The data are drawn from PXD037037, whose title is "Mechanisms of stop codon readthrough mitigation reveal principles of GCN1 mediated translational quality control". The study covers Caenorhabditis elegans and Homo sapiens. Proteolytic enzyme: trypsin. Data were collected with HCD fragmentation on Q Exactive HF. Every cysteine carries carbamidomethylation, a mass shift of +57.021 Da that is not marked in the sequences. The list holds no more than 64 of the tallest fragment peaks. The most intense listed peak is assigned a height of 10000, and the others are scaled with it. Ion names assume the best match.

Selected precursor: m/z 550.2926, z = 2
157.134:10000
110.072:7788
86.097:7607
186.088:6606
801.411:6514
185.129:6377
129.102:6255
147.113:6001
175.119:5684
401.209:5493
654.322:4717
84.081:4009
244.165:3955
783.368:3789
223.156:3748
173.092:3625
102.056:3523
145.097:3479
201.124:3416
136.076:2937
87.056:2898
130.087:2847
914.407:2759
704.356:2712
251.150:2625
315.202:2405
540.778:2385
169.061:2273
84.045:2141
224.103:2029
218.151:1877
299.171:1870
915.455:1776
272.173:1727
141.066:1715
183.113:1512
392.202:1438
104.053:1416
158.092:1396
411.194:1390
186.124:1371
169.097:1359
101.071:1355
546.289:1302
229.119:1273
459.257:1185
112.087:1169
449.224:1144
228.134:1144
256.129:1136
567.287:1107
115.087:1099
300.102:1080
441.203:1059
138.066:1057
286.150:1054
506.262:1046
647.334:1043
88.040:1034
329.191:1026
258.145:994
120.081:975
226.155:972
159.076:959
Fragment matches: 84.08 immonium K-NH3; 86.10 immonium L/I; 87.06 immonium N; 129.10 y1-H2O; 130.09 y1-NH3; 147.11 y1; 157.13 a2; 185.13 b2; 201.12 y2-NH3; 218.15 y2; 256.13 internal PGT; 299.17 b3; 315.20 y3; 392.20 y9-H2O^2; 401.21 y9^2; 449.22 y10-H2O^2; 459.26 y5; 506.26 y11-NH3^2; 546.29 y6; 647.33 y7; 704.36 y8; 801.41 y9; 915.46 y10
Call: AINPGTSGSPAK - almost certain, 99%
Mods: none
Chemical formula: C46H78N14O17
Calculated monoisotopic mass: 1098.5669 Da
Error: +3.4 ppm
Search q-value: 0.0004
Protein: Probable endochitinase (cht-1, Q11174)
Position in protein: 313-324
Species: Caenorhabditis elegans
Observed mass: 1098.571 Da